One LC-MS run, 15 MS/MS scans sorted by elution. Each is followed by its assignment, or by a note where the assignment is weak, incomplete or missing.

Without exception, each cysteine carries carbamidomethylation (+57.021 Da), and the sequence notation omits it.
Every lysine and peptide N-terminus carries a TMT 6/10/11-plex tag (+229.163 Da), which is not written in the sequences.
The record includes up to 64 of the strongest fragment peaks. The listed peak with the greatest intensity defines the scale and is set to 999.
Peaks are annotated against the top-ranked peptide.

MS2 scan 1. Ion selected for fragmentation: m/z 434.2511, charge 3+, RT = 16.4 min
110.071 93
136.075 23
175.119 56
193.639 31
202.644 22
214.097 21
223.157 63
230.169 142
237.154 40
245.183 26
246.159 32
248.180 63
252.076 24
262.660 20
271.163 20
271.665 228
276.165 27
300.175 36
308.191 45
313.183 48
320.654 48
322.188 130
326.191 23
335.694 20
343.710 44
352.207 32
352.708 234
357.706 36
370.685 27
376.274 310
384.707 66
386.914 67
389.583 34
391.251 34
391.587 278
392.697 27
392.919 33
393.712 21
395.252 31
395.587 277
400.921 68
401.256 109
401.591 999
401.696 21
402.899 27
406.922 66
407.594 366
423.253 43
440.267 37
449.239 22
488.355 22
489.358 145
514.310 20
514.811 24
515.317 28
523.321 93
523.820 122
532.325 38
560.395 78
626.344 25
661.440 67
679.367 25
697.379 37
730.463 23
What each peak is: 376.274 is y1, 489.358 is y2, 245.183 is y2^2+, 560.395 is y3, 661.440 is y4, 193.639 is b1^2+, 237.154 is b2^2+, 320.654 is b3^2+, 730.463 is y5-H3PO4, 449.239 is y6-H2O^2+, 271.665 is b3-H3PO4^2+, 322.188 is b4-H3PO4^2+, 357.706 is b5-H3PO4^2+, 401.591 is precursor-H3PO4^3+, 230.169 is cleaved tag
Sequences that fit:
- RSS(ph)TAIK - 90%
- RS(ph)STAIK - 5%
Same sequence; the site is what is uncertain.
PTMs: phosphorylation on S3
Formula: C47[13C]8H100N13[15N]2O18P
Error: -0.2 ppm
Source protein: Serine/threonine-protein kinase (prkd2, A0A8M9PLD4)

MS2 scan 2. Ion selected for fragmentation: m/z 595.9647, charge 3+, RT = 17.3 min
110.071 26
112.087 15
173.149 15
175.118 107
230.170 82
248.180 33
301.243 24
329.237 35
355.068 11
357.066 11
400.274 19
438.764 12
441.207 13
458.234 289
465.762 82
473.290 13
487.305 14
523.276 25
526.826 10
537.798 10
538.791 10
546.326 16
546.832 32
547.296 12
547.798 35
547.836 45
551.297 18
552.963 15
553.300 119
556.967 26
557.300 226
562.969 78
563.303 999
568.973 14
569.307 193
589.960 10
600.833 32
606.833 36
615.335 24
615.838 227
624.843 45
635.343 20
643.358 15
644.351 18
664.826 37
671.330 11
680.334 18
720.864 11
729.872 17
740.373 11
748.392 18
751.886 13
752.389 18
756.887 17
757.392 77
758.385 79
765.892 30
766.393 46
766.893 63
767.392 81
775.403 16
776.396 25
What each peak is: 175.118 is y1, 458.234 is y4, 465.762 is y6^2+, 523.276 is y7^2+, 329.237 is b1, 400.274 is b2, 487.305 is b3, 664.826 is b8^2+, 441.207 is y4-NH3, 680.334 is y11-H3PO4^2+, 643.358 is b5-H3PO4, 758.385 is b6-H3PO4, 615.838 is b8-H3PO4^2+, 644.351 is b9-H3PO4^2+, 757.392 is b11-H3PO4^2+, 301.243 is a1, 563.303 is precursor-H3PO4^3+, 589.960 is precursor-H2O^3+, 473.290 is int(DK), 112.087 is R-NH3 immonium, 230.170 is cleaved tag
Sequences that fit:
- VASSS(ph)DKDGPER - 50%
- VASS(ph)SDKDGPER - 45%
Same sequence; the site is what is uncertain.
Source protein: Sterol O-acyltransferase 1 isoform X1 (soat1, A0AC58G7T0)

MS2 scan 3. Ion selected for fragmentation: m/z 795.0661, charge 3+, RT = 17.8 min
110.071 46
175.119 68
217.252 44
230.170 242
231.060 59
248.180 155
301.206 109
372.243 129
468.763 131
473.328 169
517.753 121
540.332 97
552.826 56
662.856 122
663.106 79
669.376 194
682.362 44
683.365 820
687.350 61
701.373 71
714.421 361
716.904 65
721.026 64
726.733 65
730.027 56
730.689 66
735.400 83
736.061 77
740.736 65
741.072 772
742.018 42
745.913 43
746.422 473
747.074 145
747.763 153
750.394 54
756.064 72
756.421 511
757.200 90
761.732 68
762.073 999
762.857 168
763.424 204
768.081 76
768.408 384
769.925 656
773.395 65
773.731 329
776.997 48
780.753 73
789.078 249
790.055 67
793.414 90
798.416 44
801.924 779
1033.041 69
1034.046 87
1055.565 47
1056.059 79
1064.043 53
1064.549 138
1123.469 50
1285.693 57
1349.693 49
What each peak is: 473.328 is y2, 1349.693 is y11, 801.924 is y13^2+, 301.206 is b1, 517.753 is b7^2+, 1285.693 is y11-CH4SO, 769.925 is y13-CH4SO^2+, 793.414 is y13-NH3^2+, 683.365 is b5-H3PO4, 468.763 is b7-H3PO4^2+, 773.731 is precursor-CH4SO^3+, 230.170 is cleaved tag
Sequences that fit:
- AQANS(ph)PRPVM(ox)NSSGSTPK - 60%

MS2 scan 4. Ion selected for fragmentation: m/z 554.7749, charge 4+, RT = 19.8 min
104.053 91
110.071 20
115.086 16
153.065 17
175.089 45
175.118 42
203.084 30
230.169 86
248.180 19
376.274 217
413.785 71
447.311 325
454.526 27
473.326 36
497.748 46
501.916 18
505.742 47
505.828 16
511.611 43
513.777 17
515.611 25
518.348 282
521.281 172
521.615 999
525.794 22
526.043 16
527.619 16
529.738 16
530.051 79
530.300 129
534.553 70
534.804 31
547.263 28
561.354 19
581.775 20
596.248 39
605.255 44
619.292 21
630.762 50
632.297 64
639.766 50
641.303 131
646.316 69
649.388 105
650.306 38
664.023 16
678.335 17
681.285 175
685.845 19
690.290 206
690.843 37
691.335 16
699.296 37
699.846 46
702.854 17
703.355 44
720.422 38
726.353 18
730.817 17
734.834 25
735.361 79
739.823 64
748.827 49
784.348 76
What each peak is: 376.274 is y1, 447.311 is y2, 518.348 is y3, 649.388 is y4, 720.422 is y5, 605.255 is b8^2+, 699.296 is b10^2+, 748.827 is b11^2+, 784.348 is b12^2+, 505.742 is b7-H3PO4^2+, 596.248 is b8-H2O^2+, 639.766 is b9-H2O^2+, 650.306 is b10-H3PO4^2+, 690.290 is b10-H2O^2+, 699.846 is b11-H3PO4^2+, 739.823 is b11-H2O^2+, 735.361 is b12-H3PO4^2+, 104.053 is M immonium, 110.071 is H immonium, 230.169 is cleaved tag
Sequences that fit:
- RSHSES(ph)DTSTVAMAAK - 55%
- RSHS(ph)ESDTSTVAMAAK - 30%
- RS(ph)HSESDTSTVAMAAK - 10%
Same sequence; the site is what is uncertain.
Source protein: Protein ARK2N isoform X1 (ark2n, A0A8M2B7W2)

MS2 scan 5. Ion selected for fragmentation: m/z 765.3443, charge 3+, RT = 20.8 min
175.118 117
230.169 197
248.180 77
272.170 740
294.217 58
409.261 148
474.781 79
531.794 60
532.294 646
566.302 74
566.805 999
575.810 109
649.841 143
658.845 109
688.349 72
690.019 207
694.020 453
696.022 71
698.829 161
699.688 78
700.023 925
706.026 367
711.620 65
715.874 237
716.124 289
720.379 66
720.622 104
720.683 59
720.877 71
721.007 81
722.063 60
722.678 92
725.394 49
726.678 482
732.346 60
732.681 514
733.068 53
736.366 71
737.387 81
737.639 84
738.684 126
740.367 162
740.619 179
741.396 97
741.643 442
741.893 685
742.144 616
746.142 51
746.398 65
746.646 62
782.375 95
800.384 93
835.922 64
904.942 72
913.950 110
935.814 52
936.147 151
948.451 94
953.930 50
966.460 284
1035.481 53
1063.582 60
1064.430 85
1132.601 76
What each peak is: 175.118 is y1, 272.170 is y2, 800.384 is y7, 1064.430 is y9, 294.217 is b1^2+, 409.261 is b3^2+, 474.781 is b4^2+, 1063.582 is b5, 532.294 is b5^2+, 782.375 is y7-H2O, 966.460 is y9-H3PO4, 1132.601 is b6-H3PO4, 566.805 is b6-H3PO4^2+, 698.829 is b8-H3PO4^2+, 732.681 is precursor-H3PO4^3+, 230.169 is cleaved tag
Sequences that fit:
- KTEMDS(ph)PS(ph)PQESSPR - 60%
- KTEMDS(ph)PSPQESS(ph)PR - 35%
- KTEMDS(ph)PSPQES(ph)SPR - 5%
Same sequence; the site is what is uncertain.
Source protein: Nuclear factor 1 C-type isoform X1 (nfic, A0AC58G9I3)

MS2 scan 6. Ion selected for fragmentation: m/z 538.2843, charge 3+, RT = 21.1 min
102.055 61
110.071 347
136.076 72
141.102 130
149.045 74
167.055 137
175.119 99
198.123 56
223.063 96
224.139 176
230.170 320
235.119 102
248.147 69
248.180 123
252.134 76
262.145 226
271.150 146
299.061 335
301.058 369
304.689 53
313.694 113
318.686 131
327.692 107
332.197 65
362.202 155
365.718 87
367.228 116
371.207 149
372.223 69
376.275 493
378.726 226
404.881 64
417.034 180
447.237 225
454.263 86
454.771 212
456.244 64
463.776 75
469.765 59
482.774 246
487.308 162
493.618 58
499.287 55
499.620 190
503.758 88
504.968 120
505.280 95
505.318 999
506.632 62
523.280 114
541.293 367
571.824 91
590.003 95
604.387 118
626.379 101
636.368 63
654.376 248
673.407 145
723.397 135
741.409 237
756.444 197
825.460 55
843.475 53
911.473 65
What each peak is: 376.275 is y1, 505.318 is y2, 604.387 is y3, 367.228 is b1, 454.263 is b2, 541.293 is b3, 271.150 is b3^2+, 654.376 is b4, 327.692 is b4^2+, 741.409 is b5, 371.207 is b5^2+, 487.308 is y2-H2O, 673.407 is y4-H3PO4, 523.280 is b3-H2O, 262.145 is b3-H2O^2+, 636.368 is b4-H2O, 318.686 is b4-H2O^2+, 723.397 is b5-H2O, 362.202 is b5-H2O^2+, 911.473 is b7-H3PO4, 456.244 is b7-H3PO4^2+, 626.379 is a4, 102.055 is E immonium, 110.071 is H immonium, 230.170 is cleaved tag
Sequences that fit:
- HSSLSTS(ph)VEK - 95%
PTMs: phosphorylation on S7
Formula: C60[13C]8H116N15[15N]2O25P
Error: +2.2 ppm
Source protein: Terminal uridylyltransferase 7 (tut7, A0AC58JMP8)

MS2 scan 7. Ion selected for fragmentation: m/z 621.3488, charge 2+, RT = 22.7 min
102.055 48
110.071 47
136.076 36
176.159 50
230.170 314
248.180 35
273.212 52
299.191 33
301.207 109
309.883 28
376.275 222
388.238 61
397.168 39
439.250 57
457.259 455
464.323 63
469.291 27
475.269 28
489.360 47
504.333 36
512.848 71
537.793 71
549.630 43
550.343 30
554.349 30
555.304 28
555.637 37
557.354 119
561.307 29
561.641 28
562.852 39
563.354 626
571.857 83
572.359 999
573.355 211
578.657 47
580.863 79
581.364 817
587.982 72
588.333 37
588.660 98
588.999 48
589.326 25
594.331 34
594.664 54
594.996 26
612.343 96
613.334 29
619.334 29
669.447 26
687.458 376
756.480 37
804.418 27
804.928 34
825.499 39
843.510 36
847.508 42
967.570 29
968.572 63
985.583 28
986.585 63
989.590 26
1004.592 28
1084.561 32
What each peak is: 376.275 is y1, 489.360 is y2, 687.458 is y4, 301.207 is b1, 388.238 is b2, 669.447 is y4-H2O, 756.480 is y5-H3PO4, 843.510 is y6-H3PO4, 457.259 is b3-H3PO4, 273.212 is a1, 572.359 is precursor-H3PO4^2+, 612.343 is precursor-H2O^2+, 230.170 is cleaved tag
Sequences that fit:
- ASS(ph)PTIK - 99%
PTMs: phosphorylation on S3
Formula: C46[13C]8H95N10[15N]2O18P
Error: -0.3 ppm
Source protein: Chromodomain-helicase-DNA-binding protein 3 isoform X1 (chd3, A0A8M3B137)

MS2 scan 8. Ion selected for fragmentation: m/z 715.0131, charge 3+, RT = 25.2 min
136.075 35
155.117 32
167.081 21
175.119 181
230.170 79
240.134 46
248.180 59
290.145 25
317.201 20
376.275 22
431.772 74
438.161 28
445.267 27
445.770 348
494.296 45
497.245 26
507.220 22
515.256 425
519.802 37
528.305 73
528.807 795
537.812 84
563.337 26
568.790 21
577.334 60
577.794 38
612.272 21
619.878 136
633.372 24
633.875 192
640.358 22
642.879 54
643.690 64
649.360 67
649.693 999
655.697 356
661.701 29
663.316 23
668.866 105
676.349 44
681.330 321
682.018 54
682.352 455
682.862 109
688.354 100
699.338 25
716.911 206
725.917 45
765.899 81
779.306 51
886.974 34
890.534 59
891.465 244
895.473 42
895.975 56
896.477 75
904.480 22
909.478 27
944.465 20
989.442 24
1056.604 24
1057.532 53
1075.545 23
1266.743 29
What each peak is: 175.119 is y1, 290.145 is y2, 515.256 is y5, 779.306 is y7, 989.442 is y9, 317.201 is b1, 890.534 is b4, 445.770 is b4^2+, 494.296 is b5^2+, 577.794 is b6^2+, 682.862 is b8^2+, 497.245 is y5-H2O, 681.330 is y7-H3PO4, 891.465 is y9-H3PO4, 1056.604 is b6-H3PO4, 528.807 is b6-H3PO4^2+, 568.790 is b6-H2O^2+, 577.334 is b7-H3PO4^2+, 1266.743 is b8-H3PO4, 633.875 is b8-H3PO4^2+, 765.899 is b10-H3PO4^2+, 682.352 is precursor-H3PO4^3+, 230.170 is cleaved tag
Sequences that fit:
- SSKEPS(ph)PIPS(ph)PGADR - 99%
PTMs: phosphorylation on S6 and phosphorylation on S10
Formula: C80[13C]8H147N21[15N]2O34P2
Error: +0.4 ppm
Source protein: Spectrin beta chain (sptbn1, A0AB13A3L2)

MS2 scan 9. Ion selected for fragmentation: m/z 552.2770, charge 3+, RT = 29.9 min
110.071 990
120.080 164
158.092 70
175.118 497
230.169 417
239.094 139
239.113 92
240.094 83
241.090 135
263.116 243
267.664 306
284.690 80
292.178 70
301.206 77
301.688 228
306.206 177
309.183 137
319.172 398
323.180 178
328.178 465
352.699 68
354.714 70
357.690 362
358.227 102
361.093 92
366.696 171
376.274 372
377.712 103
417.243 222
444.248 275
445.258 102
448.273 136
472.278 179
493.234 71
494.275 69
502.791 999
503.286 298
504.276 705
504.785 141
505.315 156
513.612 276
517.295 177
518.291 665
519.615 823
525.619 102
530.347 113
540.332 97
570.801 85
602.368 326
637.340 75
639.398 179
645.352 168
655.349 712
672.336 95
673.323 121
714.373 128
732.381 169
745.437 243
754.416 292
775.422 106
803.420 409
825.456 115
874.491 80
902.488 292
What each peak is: 175.118 is y1, 417.243 is y3, 518.291 is y4, 655.349 is y5, 328.178 is y5^2+, 754.416 is y6, 377.712 is y6^2+, 825.456 is y7, 301.206 is b1, 448.273 is b2, 158.092 is y1-NH3, 637.340 is y5-H2O, 319.172 is y5-H2O^2+, 517.295 is b3-H3PO4, 645.352 is b4-H3PO4, 732.381 is b5-H3PO4, 803.420 is b6-H3PO4, 902.488 is b7-H3PO4, 570.801 is b9-H3PO4^2+, 519.615 is precursor-H3PO4^3+, 239.113 is int(HT), 110.071 is H immonium, 120.080 is F immonium, 230.169 is cleaved tag
Sequences that fit:
- AFS(ph)QSAVHTLER - 90%
- AFSQS(ph)AVHTLER - 10%
Same sequence; the site is what is uncertain.
PTMs: phosphorylation on S3
Formula: C66[13C]4H113N19[15N]O24P
Error: +0.8 ppm
Source protein: Protein capicua homolog isoform X1 (cica, A0A8M1RP12)

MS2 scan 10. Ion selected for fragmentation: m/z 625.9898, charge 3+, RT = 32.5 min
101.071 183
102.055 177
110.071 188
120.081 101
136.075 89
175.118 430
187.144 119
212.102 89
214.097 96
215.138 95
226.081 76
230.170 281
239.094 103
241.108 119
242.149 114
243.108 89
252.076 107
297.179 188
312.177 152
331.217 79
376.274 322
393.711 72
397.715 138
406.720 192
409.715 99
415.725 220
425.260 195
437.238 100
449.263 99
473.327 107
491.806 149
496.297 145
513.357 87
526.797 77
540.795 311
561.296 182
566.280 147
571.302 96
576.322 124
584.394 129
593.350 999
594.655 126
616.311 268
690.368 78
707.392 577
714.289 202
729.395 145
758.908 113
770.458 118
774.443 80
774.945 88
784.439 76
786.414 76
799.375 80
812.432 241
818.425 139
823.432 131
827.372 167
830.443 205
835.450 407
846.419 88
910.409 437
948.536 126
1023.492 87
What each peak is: 175.118 is y1, 312.177 is y2, 425.260 is y3, 496.297 is y4, 593.350 is y5, 297.179 is y5^2+, 707.392 is y6, 835.450 is y7, 948.536 is y8, 331.217 is b1, 714.289 is b4, 827.372 is b5, 576.322 is y5-NH3, 690.368 is y6-NH3, 818.425 is y7-NH3, 409.715 is y7-NH3^2+, 616.311 is b4-H3PO4, 729.395 is b5-H3PO4, 830.443 is b6-H3PO4, 910.409 is b6-H2O, 1023.492 is b7-H2O, 799.375 is a5, 187.144 is int(LT-CO), 212.102 is int(NP), 215.138 is int(LT), 242.149 is int(LQ), 243.108 is int(QN), 101.071 is Q immonium, 110.071 is H immonium, 230.170 is cleaved tag
Sequences that fit:
- TTS(ph)DLTLQNPALHR - 55%
- TT(ph)SDLTLQNPALHR - 40%
- T(ph)TSDLTLQNPALHR - 5%
Same sequence; the site is what is uncertain.
Source protein: Prickle-like protein 2b isoform X1 (prickle2b, A0AB32U484)

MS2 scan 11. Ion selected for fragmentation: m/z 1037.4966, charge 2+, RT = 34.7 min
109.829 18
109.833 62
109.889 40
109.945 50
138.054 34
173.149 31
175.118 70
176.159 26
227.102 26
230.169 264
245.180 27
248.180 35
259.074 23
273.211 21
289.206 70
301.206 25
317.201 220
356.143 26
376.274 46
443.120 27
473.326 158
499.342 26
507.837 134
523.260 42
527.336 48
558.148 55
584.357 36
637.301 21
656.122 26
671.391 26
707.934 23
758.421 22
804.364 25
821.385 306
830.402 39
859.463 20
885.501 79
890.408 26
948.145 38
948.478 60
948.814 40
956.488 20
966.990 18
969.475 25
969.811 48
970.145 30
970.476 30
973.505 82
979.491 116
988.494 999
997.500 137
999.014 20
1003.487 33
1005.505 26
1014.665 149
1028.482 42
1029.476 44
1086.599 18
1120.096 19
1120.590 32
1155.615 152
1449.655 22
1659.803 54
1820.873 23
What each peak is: 175.118 is y1, 523.260 is y4, 637.301 is y5, 821.385 is y7, 317.201 is b1, 527.336 is b3, 584.357 is b4, 671.391 is b5, 758.421 is b6, 859.463 is b7, 973.505 is b8, 1086.599 is b9, 804.364 is y7-NH3, 890.408 is y8-H3PO4, 1003.487 is y9-H3PO4, 1449.655 is y14-H3PO4, 1659.803 is y16-H3PO4, 830.402 is y16-H3PO4^2+, 956.488 is b8-NH3, 1155.615 is b10-H3PO4, 289.206 is a1, 499.342 is a3, 988.494 is precursor-H3PO4^2+, 1028.482 is precursor-H2O^2+, 230.169 is cleaved tag
Sequences that fit:
- SPLGSSTNLS(ph)PSNSFNR - 99%
PTMs: phosphorylation on S10
Formula: C81[13C]4H138N24[15N]O33P
Error: +2.7 ppm
Source protein: Epidermal growth factor receptor substrate 15-like 1 isoform X1 (eps15l1b, A0AC58I0W2)

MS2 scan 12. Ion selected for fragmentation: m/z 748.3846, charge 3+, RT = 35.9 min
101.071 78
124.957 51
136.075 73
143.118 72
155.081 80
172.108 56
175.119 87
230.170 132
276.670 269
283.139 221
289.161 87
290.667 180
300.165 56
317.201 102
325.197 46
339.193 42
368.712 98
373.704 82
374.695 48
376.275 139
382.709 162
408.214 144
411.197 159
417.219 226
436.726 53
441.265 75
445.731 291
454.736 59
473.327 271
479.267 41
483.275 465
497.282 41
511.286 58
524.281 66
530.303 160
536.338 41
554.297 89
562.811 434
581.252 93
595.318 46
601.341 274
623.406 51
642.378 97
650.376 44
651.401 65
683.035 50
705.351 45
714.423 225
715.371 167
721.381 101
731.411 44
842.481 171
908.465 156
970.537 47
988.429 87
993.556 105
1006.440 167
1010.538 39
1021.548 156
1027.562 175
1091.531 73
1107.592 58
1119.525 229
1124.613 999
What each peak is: 175.119 is y1, 289.161 is y2, 417.219 is y3, 530.303 is y4, 601.341 is y5, 714.423 is y6, 842.481 is y7, 970.537 is y8, 1027.562 is y9, 1124.613 is y10, 562.811 is y10^2+, 317.201 is b1, 581.252 is b3, 1006.440 is b8, 1119.525 is b9, 1010.538 is y9-NH3, 1107.592 is y10-NH3, 554.297 is y10-NH3^2+, 483.275 is b3-H3PO4, 908.465 is b8-H3PO4, 988.429 is b8-H2O, 1021.548 is b9-H3PO4, 1091.531 is a9, 155.081 is int(PG), 283.139 is int(PGQ), 411.197 is int(PGQQ), 524.281 is int(PGQQL), 595.318 is int(PGQQLA), 101.071 is Q immonium, 230.170 is cleaved tag
Sequences that fit:
- SPS(ph)PPSSGIPGQQLALQNR - 95%
PTMs: phosphorylation on S3
Formula: C90[13C]4H157N27[15N]O33P
Error: +0.4 ppm
Source protein: Uncharacterized protein ankrd24 isoform X1 (ankrd24, A0A8M9PSG1)

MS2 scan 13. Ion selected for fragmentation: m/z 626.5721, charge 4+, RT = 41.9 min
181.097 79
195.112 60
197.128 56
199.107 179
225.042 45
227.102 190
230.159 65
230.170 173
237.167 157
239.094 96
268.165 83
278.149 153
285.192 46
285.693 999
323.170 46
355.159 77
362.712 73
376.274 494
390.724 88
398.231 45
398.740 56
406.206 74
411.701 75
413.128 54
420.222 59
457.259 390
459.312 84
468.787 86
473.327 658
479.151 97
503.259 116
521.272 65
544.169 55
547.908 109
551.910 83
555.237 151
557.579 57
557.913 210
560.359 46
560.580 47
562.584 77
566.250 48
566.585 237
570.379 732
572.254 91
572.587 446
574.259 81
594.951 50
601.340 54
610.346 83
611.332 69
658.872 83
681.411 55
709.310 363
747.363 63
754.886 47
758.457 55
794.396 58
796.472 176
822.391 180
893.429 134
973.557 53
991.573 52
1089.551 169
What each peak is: 376.274 is y1, 473.327 is y2, 237.167 is y2^2+, 570.379 is y3, 285.693 is y3^2+, 796.472 is y5, 398.740 is y5^2+, 610.346 is y9^2+, 658.872 is y10^2+, 555.237 is b3, 709.310 is b5, 822.391 is b6, 893.429 is b7, 681.411 is y4-H2O, 601.340 is y9-H2O^2+, 457.259 is b3-H3PO4, 611.332 is b5-H3PO4, 1089.551 is b9-H3PO4, 794.396 is a6, 181.097 is int(TP-H2O), 195.112 is int(PP), 199.107 is int(TP), 227.102 is int(PE), 268.165 is int(PGL), 323.170 is int(PPQ), 420.222 is int(PPPQ), 521.272 is int(PPPQT), 230.170 is cleaved tag
Sequences that fit:
- GST(ph)PGLALT(ph)PPPQTPEPPK - 65%
- GS(ph)TPGLALT(ph)PPPQTPEPPK - 30%
Same sequence; the site is what is uncertain.
Source protein: Uncharacterized protein isoform X1 (g3bp2b, A0AC58IJB4)

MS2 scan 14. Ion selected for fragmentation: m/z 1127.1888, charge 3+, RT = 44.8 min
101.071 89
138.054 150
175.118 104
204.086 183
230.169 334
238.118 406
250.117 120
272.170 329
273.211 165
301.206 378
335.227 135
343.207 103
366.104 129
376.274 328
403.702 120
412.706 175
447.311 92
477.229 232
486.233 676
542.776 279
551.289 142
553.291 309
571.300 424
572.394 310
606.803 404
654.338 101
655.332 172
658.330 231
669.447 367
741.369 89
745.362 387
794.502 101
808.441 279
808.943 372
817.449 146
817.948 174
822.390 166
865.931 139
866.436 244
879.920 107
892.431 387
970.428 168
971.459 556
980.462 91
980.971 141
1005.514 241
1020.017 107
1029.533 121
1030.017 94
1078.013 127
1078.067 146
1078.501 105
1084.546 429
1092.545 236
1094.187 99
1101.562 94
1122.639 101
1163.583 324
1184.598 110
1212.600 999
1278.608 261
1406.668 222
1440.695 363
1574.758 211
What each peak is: 175.118 is y1, 272.170 is y2, 343.207 is y3, 571.300 is y5, 658.330 is y6, 745.362 is y7, 892.431 is y8, 1005.514 is y9, 1092.545 is y10, 1163.583 is y11, 1278.608 is y12, 1406.668 is y13, 1574.758 is y15, 970.428 is y18^2+, 301.206 is b1, 553.291 is b3, 654.338 is b4, 741.369 is b5, 971.459 is b7, 486.233 is b7^2+, 1084.546 is b8, 542.776 is b8^2+, 1212.600 is b9, 606.803 is b9^2+, 655.332 is b10^2+, 1440.695 is b11, 822.390 is y16-H3PO4^2+, 412.706 is b6-H2O^2+, 477.229 is b7-H2O^2+, 273.211 is a1, 1184.598 is a9, 366.104 is int(PTS(ph)), 101.071 is Q immonium, 230.169 is cleaved tag
Sequences that fit:
- AHDTSTELQPMPTS(ph)PAQDASLFSSPMAPR - 95%
PTMs: phosphorylation on S14
Formula: C138[13C]4H225N37[15N]O51PS2
Error: -0.6 ppm
Source protein: DNA replication licensing factor MCM4 (mcm4, Q6NZV2)

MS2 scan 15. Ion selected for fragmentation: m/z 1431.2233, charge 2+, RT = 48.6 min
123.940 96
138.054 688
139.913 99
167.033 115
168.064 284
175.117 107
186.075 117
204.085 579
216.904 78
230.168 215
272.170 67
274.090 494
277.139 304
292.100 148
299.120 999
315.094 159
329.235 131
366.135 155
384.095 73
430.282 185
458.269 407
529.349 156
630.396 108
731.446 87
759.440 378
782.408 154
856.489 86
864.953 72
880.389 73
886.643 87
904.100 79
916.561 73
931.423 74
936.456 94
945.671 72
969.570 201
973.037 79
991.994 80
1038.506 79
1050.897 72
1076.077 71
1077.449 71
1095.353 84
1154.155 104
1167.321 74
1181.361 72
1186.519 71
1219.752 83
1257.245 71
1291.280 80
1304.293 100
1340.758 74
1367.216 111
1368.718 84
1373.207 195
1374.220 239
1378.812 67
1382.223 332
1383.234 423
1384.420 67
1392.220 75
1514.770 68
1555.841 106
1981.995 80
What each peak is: 175.117 is y1, 458.269 is y4, 880.389 is y8, 329.235 is b1, 430.282 is b2, 529.349 is b3, 630.396 is b4, 759.440 is b5, 856.489 is b6, 969.570 is b7, 782.408 is y8-H3PO4, 731.446 is a5, 1382.223 is precursor-H3PO4^2+, 230.168 is cleaved tag
Sequences that fit:
- VTVTEPIPLNLEETTDAPSS(ph)PVSR - 80%
- VTVTEPIPLNLEETTDAPS(ph)SPVSR - 5%
Same sequence; the site is what is uncertain.
Source protein: Deoxynucleotidyltransferase terminal-interacting protein 2 (dnttip2, A0A8N7UZA2)

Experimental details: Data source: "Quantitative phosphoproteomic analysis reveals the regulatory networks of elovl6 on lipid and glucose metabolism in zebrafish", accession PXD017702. Taxon: Danio rerio. Sample conditions: material: liver; extract: IMAC phosphopeptide enrichment; tmt mix: wild type and elovl6 knockout livers. Enzyme used for proteolysis: trypsin. Note that the data were acquired on Q Exactive Plus with HCD fragmentation.